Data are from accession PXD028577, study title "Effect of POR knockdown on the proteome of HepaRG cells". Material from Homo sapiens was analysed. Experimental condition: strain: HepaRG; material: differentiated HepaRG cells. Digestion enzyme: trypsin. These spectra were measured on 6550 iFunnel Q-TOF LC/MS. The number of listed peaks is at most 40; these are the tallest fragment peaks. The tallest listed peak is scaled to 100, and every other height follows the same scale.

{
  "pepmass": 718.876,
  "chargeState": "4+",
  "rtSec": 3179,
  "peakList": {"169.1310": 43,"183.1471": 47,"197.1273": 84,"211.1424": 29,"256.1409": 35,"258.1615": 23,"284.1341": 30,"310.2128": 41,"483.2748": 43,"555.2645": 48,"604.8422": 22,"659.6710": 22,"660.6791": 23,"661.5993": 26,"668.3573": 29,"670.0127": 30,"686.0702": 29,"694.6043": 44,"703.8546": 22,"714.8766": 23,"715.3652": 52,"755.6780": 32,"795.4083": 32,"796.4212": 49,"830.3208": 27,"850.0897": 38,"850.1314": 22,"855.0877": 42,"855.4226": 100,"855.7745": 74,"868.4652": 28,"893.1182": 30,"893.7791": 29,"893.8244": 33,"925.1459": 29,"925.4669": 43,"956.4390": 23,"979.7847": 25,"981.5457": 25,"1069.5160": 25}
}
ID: unassigned